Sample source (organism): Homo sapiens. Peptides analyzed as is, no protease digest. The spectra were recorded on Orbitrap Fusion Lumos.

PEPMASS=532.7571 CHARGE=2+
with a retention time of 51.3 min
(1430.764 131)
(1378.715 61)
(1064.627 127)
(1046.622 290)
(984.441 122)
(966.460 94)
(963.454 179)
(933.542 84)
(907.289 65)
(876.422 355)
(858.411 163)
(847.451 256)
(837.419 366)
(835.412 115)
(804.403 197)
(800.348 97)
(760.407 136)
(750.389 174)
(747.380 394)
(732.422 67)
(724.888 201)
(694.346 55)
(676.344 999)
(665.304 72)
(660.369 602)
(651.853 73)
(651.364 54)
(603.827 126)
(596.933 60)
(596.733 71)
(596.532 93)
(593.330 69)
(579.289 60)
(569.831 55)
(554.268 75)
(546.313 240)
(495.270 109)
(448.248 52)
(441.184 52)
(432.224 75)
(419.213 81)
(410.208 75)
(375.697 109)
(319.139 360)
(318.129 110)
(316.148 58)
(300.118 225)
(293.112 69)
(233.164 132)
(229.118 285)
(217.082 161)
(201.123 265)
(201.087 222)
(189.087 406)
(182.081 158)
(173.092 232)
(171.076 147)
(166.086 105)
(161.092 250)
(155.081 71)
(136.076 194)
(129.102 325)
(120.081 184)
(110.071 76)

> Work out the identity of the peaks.
182.081 y1 +Y, 319.139 y2 +H, 432.224 y3 +L, 579.289 y4 +F, 676.344 y5 +P, 747.380 y6 +A, 876.422 y7 +E, 963.454 y8 +S, 189.087 b2 +TS, 318.129 b3 +E, 858.411 y7-H2O, 171.076 b2-H2O, 300.118 b3-H2O, 161.092 a2, 495.270 int PFLH, 110.071 imm. H, 120.081 imm. F, 136.076 imm. Y

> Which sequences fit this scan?
- TSEAPFLHY | 0.99